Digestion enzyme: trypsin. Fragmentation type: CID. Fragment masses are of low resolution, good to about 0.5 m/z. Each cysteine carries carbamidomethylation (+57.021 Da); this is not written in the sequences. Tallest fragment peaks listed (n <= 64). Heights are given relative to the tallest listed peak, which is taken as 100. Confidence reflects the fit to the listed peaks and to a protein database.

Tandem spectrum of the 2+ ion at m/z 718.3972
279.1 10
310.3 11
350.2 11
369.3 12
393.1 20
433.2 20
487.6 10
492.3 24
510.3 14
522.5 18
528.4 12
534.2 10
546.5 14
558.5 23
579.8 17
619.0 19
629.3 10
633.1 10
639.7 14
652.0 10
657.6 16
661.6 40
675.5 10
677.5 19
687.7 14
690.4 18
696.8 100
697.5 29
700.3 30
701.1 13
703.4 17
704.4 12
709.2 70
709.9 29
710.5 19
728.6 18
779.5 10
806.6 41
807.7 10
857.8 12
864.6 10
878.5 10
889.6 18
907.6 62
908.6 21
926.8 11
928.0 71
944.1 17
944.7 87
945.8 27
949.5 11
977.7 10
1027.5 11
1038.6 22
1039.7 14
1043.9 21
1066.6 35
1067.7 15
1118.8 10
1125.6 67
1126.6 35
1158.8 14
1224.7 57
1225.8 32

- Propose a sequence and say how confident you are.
  [Carbamyl]-AYDVSEAVALVKK (85%)

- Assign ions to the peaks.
  944.7 y9, 709.2 prec-H2O(2+), 661.6 y12(2+), 945.8 y9+i, 492.3 b4, 558.5 y5, 1043.9 y10, 393.1 b3, 690.4 b6-H2O, 728.6 y7, 522.5 y10(2+), 657.6 y6, 1158.8 y11, 949.5 b9, 878.5 b8, 779.5 b7

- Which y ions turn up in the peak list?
  y5, y6, y7, y9, y10, y11 and y12.

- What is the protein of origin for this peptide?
  Large ribosomal subunit protein uL1 (rplA, Q06797), residues 20 to 32.

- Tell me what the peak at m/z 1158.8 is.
  The identity of the m/z 1158.8 peak is y11: the last 11 residues (DVSEAVALVKK), charge 1+.